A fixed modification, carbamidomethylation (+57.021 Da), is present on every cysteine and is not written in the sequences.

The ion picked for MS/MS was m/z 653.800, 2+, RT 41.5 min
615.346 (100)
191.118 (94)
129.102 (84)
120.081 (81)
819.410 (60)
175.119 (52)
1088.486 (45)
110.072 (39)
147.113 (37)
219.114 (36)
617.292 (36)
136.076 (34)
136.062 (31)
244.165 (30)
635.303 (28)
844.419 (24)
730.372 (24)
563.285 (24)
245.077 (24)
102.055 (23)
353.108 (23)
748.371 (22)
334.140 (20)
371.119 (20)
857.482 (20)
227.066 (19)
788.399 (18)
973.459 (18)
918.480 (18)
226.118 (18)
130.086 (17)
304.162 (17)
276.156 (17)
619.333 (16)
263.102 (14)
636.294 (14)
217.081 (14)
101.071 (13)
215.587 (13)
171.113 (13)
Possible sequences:
1. EDGSVAETLEEK (90%)
Backbone bonds with an ion: 7 of 11 | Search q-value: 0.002 | Organism: Ectocarpus siliculosus | Observed mass: 1305.585 Da
Peak annotations: 102.06 a1; 129.10 y1-H2O; 130.09 y1-NH3; 147.11 y1; 217.08 a2; 227.07 b2-H2O; 245.08 b2; 276.16 y2; 371.12 b4-H2O; 619.33 y5; 748.37 y6; 819.41 y7; 918.48 y8
Further peaks fit a co-eluting peptide: AFDENDPTIER, charge 2, m/z 653.80; its peaks: 175.12 y1; 219.11 b2; 304.16 y2; 334.14 b3; 615.35 y5; 730.37 y6; 844.42 y7; 973.46 y8; 1088.49 y9

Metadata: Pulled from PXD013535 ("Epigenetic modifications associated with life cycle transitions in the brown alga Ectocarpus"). Sample: Ectocarpus siliculosus. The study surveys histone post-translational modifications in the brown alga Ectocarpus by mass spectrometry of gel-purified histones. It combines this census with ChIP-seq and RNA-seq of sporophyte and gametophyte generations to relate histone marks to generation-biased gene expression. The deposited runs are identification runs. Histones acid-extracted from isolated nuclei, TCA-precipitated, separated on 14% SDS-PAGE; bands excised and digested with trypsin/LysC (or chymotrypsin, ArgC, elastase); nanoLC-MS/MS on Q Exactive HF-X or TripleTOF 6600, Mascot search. Sample details: strain: Ec32; material: histones from isolated nuclei; extract: acid-extracted histones, SDS-PAGE gel band, protease digest. The proteins were cleaved with trypsin. Fragmentation by HCD; spectra measured on Q Exactive HF-X.